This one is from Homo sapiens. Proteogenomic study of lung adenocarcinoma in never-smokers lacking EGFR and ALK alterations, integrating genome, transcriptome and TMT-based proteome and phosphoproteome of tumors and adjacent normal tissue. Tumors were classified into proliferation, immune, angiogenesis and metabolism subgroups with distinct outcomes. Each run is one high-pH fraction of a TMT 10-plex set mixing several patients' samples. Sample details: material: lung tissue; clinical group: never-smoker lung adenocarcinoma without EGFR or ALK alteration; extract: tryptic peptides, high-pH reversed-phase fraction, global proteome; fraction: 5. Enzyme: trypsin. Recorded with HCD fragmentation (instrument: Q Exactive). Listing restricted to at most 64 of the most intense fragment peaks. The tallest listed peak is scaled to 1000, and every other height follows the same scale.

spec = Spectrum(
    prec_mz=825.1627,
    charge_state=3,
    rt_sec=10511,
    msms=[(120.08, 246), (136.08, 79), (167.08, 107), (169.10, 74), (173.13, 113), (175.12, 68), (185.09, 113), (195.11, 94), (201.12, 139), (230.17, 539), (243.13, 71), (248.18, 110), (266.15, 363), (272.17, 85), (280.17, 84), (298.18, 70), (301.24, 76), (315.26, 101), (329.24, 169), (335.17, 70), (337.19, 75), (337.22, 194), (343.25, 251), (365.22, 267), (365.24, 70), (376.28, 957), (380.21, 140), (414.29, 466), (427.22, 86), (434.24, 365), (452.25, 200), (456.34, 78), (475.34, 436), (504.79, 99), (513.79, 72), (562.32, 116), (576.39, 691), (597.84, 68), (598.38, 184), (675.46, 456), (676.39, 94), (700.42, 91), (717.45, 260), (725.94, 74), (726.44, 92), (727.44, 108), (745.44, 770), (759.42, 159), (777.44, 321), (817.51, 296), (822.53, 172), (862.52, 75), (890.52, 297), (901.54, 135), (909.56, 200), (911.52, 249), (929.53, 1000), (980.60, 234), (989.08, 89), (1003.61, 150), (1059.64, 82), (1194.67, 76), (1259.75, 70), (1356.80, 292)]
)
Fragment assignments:
376.28 → y1 +K(tmt)
475.34 → y2 +V
576.39 → y3 +T
675.46 → y4 +V
822.53 → y5 +F
909.56 → y6 +S
980.60 → y7 +A
343.25 → b1 +(tmt)-L
414.29 → b2 +A
598.38 → b4 +PS
745.44 → b5 +F
929.53 → b7 +PS
1194.67 → b10 +PPA
727.44 → b5-H2O
911.52 → b7-H2O
315.26 → a1
717.45 → a5
901.54 → a7
167.08 → internal-PS-H2O
169.10 → internal-AP
173.13 → internal-SI-CO
185.09 → internal-PS
195.11 → internal-PP
201.12 → internal-SI
266.15 → internal-PPA
365.22 → internal-PPAV
452.25 → internal-PPAVS
120.08 → imm(F)
230.17 → intact tag
Rank 1: (tmt)-LAPSFPSPPAVSIASFVTVK(tmt) [good, 90%]
Modifications: a TMT 6/10/11-plex tag on the N-terminus and a TMT 6/10/11-plex tag on K20
Matched intensity: 67%
Backbone bonds with an ion: 13 of 19
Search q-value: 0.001
Neutral mass: 2472.466 Da